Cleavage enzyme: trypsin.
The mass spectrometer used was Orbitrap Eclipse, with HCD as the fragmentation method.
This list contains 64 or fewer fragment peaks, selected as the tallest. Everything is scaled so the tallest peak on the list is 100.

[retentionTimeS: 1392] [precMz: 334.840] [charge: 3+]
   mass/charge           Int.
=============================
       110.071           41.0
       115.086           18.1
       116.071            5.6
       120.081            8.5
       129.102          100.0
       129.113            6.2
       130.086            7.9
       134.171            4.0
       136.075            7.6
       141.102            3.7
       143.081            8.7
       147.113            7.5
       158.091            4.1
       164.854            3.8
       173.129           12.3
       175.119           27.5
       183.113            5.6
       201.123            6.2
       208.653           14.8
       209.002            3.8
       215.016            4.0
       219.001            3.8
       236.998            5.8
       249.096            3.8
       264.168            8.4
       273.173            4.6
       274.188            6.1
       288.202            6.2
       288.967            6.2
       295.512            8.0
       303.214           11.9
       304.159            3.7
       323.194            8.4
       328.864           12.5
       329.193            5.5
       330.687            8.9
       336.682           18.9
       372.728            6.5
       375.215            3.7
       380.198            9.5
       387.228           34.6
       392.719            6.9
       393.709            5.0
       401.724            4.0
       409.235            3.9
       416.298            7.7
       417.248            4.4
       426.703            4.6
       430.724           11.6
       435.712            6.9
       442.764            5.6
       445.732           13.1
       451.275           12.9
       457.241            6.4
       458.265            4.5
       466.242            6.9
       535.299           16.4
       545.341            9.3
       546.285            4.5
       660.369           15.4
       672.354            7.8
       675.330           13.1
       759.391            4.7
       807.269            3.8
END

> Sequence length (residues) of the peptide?
The peptide has 9 residues.

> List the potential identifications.
AATSHFNVR, confident, 99%

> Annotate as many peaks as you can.
H immonium = 110.071 | a2 = 115.086 | F immonium = 120.081 | R immonium = 129.113 | b2 = 143.081 | y1-17 = 158.091 | y1 = 175.119 | y2 = 274.188 | y5^2 = 336.682 | y6^2 = 380.198 | y7^2 = 430.724 | y8-18^2 = 457.241 | y8^2 = 466.242 | y4 = 535.299 | y5 = 672.354 | y6 = 759.391

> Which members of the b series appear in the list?
b2.